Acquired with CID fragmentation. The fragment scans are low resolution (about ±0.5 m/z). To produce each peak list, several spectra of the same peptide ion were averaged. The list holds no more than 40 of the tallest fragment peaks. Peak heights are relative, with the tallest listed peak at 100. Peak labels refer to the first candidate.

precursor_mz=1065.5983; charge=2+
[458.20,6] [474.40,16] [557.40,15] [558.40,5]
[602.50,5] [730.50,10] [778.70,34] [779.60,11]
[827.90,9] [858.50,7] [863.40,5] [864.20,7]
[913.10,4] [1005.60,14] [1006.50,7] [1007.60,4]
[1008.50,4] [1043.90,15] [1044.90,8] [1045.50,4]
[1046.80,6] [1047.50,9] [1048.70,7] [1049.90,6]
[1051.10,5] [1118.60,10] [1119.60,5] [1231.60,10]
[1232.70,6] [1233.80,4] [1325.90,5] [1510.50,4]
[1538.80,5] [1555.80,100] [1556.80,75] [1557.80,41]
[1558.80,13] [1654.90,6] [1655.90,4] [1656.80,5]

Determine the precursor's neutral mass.
2129.182 Da, found by subtracting 1.00728 from the m/z and multiplying the difference by 2.

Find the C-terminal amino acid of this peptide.
It is arginine (R).

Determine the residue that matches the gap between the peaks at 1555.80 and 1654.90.
The residue mass of valine (V) is 99.07, which matches the gap of 99.10.

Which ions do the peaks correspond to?
474.40: y4, 602.50: y5, 730.50: y7, 858.50: y8, 1005.60: y9, 1118.60: y10, 1231.60: y11, 1555.80: y14, 778.70: y14^2, 1654.90: y15, 827.90: y15^2, 863.40: y16^2, 913.10: y17^2, 1656.80: b16, 1538.80: y14-17, 458.20: b5-18, 557.40: b6-18, 558.40: b6-18 M+1, 1006.50: y9 M+1, 1119.60: y10 M+1, 1232.70: y11 M+1, 1556.80: y14 M+1, 1655.90: y15 M+1

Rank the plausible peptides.
FGTVAVPNILLFQGAKPMAR (prob. 99%)

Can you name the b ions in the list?
b16.